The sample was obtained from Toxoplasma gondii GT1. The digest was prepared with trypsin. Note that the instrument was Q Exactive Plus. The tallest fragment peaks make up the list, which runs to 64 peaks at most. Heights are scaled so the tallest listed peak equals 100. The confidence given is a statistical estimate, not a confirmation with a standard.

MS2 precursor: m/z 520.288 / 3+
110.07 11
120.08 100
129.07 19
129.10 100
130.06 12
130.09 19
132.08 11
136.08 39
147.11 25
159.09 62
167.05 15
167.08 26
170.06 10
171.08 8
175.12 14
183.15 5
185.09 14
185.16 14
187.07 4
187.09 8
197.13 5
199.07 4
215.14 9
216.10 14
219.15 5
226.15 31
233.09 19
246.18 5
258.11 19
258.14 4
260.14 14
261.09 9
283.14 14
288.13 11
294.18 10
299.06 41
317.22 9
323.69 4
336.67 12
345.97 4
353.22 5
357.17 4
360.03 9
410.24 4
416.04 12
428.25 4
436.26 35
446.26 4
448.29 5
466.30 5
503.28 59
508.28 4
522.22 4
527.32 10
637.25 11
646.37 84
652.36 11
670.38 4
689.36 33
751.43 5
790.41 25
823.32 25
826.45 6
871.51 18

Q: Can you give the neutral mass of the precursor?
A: 1557.842 Da; that is (m/z − 1.00728) times 3.

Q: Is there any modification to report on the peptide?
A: The answer is no.

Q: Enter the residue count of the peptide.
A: 14 residues long.

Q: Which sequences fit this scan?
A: EIKIEGVTWGEAVK
Conf.: almost certain
Runners-up: none

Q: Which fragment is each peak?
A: 147.11: y1 +K, 246.18: y2 +V, 317.22: y3 +A, 446.26: y4 +E, 503.28: y5 +G, 689.36: y6 +W, 790.41: y7 +T, 670.38: b6, 129.10: y1-H2O, 130.09: y1-NH3, 428.25: y4-H2O, 336.67: y6-NH3++, 353.22: b3-H2O, 466.30: b4-H2O, 652.36: b6-H2O, 751.43: b7-H2O, 215.14: a2, 258.11: int. GEA, 258.14: int. GVT, 357.17: int. GEAV, 159.09: imm(W)

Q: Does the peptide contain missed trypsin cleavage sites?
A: Total missed: 1 (after K3).

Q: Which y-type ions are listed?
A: y1, y2, y3, y4, y5, y6 and y7.

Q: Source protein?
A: EF-1 guanine nucleotide exchange domain-containing protein (TGGT1_226410, S7UX25), residues 239 to 252.

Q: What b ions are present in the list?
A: b6.